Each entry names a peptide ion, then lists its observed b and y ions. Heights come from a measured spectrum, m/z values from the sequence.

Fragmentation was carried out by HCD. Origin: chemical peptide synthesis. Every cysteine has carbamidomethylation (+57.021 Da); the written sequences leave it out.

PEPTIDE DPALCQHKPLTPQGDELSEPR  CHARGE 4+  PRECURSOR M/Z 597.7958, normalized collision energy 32
175.119 [5] y1
213.087 [12] b2
244.627 [2] y4++
272.172 [66] y2
284.124 [24] b3
301.169 [3] y5++
397.208 [7] b4
401.214 [11] y3
453.568 [3] b12+++
488.246 [100] y4
496.254 [1] b13+++
515.261 [4] b14+++
553.603 [4] b15+++
557.239 [3] b5
564.270 [5] y10++
580.798 [2] b10++
601.330 [41] y5
631.322 [10] b11++
671.336 [2] y12++
679.848 [3] b12++
685.297 [2] b6
730.373 [21] y6
743.877 [6] b13++
772.388 [11] b14++
822.356 [5] b7
829.901 [16] b15++
845.400 [6] y7
894.423 [15] b16++
902.421 [22] y8
950.451 [4] b8
1030.480 [3] y9
1127.533 [1] y10
1261.636 [4] b11

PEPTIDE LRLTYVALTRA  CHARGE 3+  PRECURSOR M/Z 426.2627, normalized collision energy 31
230.648 [2] y4++
246.156 [2] y2
270.192 [3] b2
347.204 [33] y3
383.277 [2] b3
460.288 [58] y4
484.324 [19] b4
531.325 [100] y5
630.393 [13] y6
647.388 [69] b5
746.456 [16] b6
817.493 [7] b7

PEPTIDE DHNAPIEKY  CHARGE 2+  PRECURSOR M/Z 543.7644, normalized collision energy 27
182.081 [16] y1
253.093 [100] b2
268.117 [2] b5++
310.176 [48] y2
367.136 [34] b3
389.180 [2] b7++
438.173 [81] b4
453.227 [5] b8++
486.251 [30] y8++
552.303 [2] y4
648.310 [39] b6
649.356 [39] y5
720.393 [19] y6
777.353 [74] b7
834.436 [47] y7
905.448 [7] b8

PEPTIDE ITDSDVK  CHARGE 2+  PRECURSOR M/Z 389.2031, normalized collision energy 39
147.113 [100] y1
215.139 [23] b2
246.181 [74] y2
361.208 [8] y3
448.240 [20] y4
563.267 [10] y5
664.315 [14] y6

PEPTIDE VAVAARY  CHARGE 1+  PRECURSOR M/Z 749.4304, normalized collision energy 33
171.113 [65] b2
270.181 [100] b3
338.182 [20] y2
341.218 [64] b4
409.219 [13] y3
412.255 [29] b5
480.257 [14] y4
568.357 [97] b6
579.325 [6] y5

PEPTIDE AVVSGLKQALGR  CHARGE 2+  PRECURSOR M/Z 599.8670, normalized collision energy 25
171.113 [21] b2
175.119 [4] y1
232.140 [6] y2
270.181 [12] b3
336.711 [1] y6++
345.224 [2] y3
357.213 [7] b4
414.235 [2] b5
416.262 [7] y4
421.764 [7] y8++
465.280 [49] y9++
514.814 [100] y10++
527.319 [8] b6
544.320 [20] y5
564.348 [13] y11++
655.414 [2] b7
672.415 [20] y6
783.472 [2] b8
785.499 [7] y7
842.521 [21] y8
854.509 [2] b9
929.553 [46] y9
967.594 [5] b10
1028.621 [23] y10